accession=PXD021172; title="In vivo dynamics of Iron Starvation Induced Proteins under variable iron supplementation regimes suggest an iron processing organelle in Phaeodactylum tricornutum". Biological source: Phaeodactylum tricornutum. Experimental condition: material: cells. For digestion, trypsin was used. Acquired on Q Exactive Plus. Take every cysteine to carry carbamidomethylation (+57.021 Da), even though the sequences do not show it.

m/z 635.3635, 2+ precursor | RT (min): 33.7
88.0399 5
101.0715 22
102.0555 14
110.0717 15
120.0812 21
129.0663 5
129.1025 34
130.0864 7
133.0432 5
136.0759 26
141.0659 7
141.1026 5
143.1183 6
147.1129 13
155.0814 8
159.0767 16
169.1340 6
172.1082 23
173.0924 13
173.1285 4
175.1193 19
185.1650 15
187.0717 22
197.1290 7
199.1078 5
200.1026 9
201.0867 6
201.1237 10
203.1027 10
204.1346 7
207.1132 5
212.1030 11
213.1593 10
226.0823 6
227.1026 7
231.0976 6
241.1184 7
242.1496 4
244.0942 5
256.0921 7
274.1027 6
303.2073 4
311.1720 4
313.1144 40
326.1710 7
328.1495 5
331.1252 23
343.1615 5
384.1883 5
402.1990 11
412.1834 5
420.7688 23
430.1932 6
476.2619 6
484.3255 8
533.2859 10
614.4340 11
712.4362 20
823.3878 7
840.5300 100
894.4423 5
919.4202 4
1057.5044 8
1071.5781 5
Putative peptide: DASGVPEVLVRK (0.99)
Calculated mass: 1268.7089 Da
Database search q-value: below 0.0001
Source protein: Plastid lipid-associated protein/fibrillin conserved domain-containing protein (PTTT1_LOCUS11711, A0A8J9S553)
Residues: 275-286
Protein's organism: Phaeodactylum tricornutum
Measured neutral mass: 1268.712 Da
What each peak is:
88.0399 5 a1
101.0715 22 none
102.0555 14 imm(E)
110.0717 15 none
120.0812 21 none
129.0663 5 none
129.1025 34 y1-H2O
130.0864 7 y1-NH3
133.0432 5 none
136.0759 26 none
141.0659 7 none
141.1026 5 none
143.1183 6 none
147.1129 13 y1
155.0814 8 none
159.0767 16 a2
169.1340 6 none
172.1082 23 none
173.0924 13 none
173.1285 4 none
175.1193 19 none
185.1650 15 none
187.0717 22 b2
197.1290 7 none
199.1078 5 none
200.1026 9 none
201.0867 6 none
201.1237 10 none
203.1027 10 none
204.1346 7 none
207.1132 5 none
212.1030 11 none
213.1593 10 none
226.0823 6 none
227.1026 7 none
231.0976 6 none
241.1184 7 none
242.1496 4 none
244.0942 5 none
256.0921 7 b3-H2O
274.1027 6 b3
303.2073 4 none
311.1720 4 none
313.1144 40 b4-H2O
326.1710 7 int. VPE
328.1495 5 none
331.1252 23 b4
343.1615 5 none
384.1883 5 none
402.1990 11 a5
412.1834 5 b5-H2O
420.7688 23 y7(2+)
430.1932 6 b5
476.2619 6 none
484.3255 8 none
533.2859 10 none
614.4340 11 y5
712.4362 20 none
823.3878 7 none
840.5300 100 y7
894.4423 5 none
919.4202 4 none
1057.5044 8 none
1071.5781 5 none